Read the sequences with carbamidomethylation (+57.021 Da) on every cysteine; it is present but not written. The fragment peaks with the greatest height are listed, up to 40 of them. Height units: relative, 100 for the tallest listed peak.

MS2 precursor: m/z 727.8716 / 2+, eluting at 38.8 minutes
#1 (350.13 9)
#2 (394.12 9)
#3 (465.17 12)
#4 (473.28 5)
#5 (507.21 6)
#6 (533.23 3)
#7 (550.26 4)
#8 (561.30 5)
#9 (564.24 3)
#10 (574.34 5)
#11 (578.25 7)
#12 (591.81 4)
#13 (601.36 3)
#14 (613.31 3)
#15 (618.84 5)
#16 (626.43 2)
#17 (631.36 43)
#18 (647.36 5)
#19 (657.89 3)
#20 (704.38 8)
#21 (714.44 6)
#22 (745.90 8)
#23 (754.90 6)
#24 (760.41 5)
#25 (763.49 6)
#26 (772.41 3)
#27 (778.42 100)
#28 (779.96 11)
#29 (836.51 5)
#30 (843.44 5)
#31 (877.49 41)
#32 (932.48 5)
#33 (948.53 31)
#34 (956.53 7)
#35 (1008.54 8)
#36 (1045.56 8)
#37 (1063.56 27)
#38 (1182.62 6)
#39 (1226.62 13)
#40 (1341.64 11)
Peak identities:
m/z 473.28: y_4
m/z 574.34: y_5
m/z 631.36: y_6
m/z 778.42: y_7
m/z 877.49: y_8
m/z 948.53: y_9
m/z 1063.56: y_10
m/z 1226.62: y_11
m/z 1341.64: y_12
m/z 507.21: b_4
m/z 578.25: b_5
m/z 760.41: y_7-H2O
m/z 550.26: a_5
m/z 465.17: internal-DYDA
Potential peptides:
* LDYDAVFGTALNR (prob. 99%)
Mods: none
Mass error: +5.8 ppm
Intensity explained: 68%

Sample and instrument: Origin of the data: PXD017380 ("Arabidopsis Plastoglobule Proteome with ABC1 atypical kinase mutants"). The specimen is from Arabidopsis thaliana. Digestion enzyme: trypsin. Acquisition instrument: Q Exactive.